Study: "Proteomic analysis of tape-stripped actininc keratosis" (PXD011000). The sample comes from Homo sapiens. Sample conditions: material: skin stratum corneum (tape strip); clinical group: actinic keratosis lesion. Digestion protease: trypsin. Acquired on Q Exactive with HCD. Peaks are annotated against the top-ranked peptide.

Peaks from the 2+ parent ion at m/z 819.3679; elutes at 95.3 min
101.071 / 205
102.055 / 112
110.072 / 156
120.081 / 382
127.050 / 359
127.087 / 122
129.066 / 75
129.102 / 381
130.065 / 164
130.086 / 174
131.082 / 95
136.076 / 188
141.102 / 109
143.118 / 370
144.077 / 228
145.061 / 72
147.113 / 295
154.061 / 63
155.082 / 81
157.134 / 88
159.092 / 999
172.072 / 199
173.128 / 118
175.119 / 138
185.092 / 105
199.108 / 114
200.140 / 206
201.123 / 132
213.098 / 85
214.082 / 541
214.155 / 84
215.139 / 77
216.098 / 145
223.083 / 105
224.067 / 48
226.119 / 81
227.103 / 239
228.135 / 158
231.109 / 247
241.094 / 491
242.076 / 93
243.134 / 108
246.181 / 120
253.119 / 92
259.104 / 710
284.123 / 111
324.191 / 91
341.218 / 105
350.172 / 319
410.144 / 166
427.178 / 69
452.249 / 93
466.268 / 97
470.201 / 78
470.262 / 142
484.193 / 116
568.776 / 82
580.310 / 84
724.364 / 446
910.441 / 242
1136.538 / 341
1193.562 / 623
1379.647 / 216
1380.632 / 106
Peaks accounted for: 147.113 y1+ +K, 246.181 y2+ +V, 466.268 y4+ +GY, 580.310 y5+ +N, 724.364 y7+ +GS, 910.441 y8+ +W, 1136.538 y10+ +PE, 568.776 y10++, 1193.562 y11+ +G, 1379.647 y12+ +W, 172.072 b1+ +(cam)-N, 259.104 b2+ +S, 129.102 y1-H2O+, 130.086 y1-NH3+, 241.094 b2-H2O+, 242.076 b2-NH3+, 427.178 b3-H2O+, 484.193 b4-H2O+, 144.077 a1+, 231.109 a2+, 127.050 int GS-H2O, 127.087 int GP-CO, 145.061 int GS, 155.082 int GP, 199.108 int PE-CO, 227.103 int PE, 284.123 int GPE, 470.201 int WGPE, 102.055 Imm-E, 136.076 Imm-Y, 159.092 Imm-W
Match: (cam)-NSWGPEWGSNGYVK (medium)